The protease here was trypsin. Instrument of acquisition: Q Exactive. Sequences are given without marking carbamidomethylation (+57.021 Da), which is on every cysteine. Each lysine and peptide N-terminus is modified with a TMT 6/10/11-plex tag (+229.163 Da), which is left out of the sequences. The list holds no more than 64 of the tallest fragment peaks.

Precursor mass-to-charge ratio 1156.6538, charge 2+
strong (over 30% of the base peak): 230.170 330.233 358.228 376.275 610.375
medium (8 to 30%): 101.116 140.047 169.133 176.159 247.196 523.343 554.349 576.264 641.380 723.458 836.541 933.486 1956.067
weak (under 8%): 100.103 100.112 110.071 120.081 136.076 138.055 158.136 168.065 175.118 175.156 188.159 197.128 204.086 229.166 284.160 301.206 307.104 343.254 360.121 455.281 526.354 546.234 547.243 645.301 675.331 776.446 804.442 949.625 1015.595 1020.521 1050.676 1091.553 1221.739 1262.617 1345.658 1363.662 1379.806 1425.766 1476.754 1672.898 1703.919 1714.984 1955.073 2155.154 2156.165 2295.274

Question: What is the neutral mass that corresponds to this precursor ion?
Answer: Neutral mass: 2311.293 Da; formula: (m/z − 1.00728) × 2.

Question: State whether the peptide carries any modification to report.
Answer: None.

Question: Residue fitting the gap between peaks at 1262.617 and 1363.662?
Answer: Peak-to-peak difference 101.045; matches threonine (T), residue mass 101.048.

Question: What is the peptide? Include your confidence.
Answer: QPVSYESAGNTILLSFK (0.99)

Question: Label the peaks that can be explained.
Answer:
  376.275 y1
  523.343 y2
  610.375 y3
  723.458 y4
  836.541 y5
  949.625 y6
  1050.676 y7
  1221.739 y9
  1379.806 y11
  1955.073 y16
  358.228 b1
  455.281 b2
  554.349 b3
  641.380 b4
  804.442 b5
  933.486 b6
  1020.521 b7
  1091.553 b8
  1262.617 b10
  1363.662 b11
  1476.754 b12
  1345.658 b11-H2O
  330.233 a1
  526.354 a3
  776.446 a5
  169.133 PV-CO internal
  197.128 PV internal
  284.160 PVS internal
  576.264 PVSYE internal
  120.081 imm(F)
  136.076 imm(Y)
  230.170 whole tag

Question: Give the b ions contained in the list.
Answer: b1, b2, b3, b4, b5, b6, b7, b8, b10, b11 and b12.

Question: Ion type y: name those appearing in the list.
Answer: y1, y2, y3, y4, y5, y6, y7, y9, y11 and y16.

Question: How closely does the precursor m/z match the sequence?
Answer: The deviation from the calculated m/z of 1156.6487 is +4.4 ppm.